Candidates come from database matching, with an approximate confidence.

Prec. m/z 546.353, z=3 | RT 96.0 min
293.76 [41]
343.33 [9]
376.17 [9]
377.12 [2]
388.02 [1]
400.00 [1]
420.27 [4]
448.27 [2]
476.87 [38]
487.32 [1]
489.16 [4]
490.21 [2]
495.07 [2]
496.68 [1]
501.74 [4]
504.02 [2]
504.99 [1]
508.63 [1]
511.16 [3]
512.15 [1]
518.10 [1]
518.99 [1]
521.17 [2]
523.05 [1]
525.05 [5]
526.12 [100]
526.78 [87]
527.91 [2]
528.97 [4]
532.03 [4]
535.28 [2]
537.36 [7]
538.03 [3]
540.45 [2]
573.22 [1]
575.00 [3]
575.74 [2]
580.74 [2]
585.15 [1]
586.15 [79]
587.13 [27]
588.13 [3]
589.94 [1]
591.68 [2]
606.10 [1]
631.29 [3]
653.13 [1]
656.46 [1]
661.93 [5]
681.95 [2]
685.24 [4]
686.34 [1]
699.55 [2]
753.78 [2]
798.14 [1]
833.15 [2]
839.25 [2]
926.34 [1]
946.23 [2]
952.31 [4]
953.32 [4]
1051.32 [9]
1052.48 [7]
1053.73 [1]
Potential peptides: {"(tmt)-GYYIIIVPLK(tmt)": "95%"}
PTMs: a TMT 6/10/11-plex tag on the N-terminus and a TMT 6/10/11-plex tag on K10; Molecular formula: C76[13C]8H135N13[15N]2O17; Matched intensity: 64%; Cleavages seen: 5 of 9; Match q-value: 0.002; Neutral mass: 1636.037 Da; Residues whose order the peaks leave open: G1-I5
Marked peaks: 293.76: y3++ | 343.33: y4++ | 376.17: y1 | 377.12: y1 M+1 | 420.27: b5++ | 476.87: b6++ | 489.16: y2 | 526.12: b7++ | 586.15: y3 | 587.13: y3 M+1 | 631.29: b9++ | 685.24: y4 | 686.34: y4 M+1 | 952.31: b6 | 1051.32: b7 | 1052.48: b7 M+1

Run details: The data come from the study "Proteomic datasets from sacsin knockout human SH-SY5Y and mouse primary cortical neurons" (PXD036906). The material is from Mus musculus. The digestion used trypsin. Acquired with CID fragmentation. Low-resolution MS/MS; allow 0.5 m/z on fragment masses.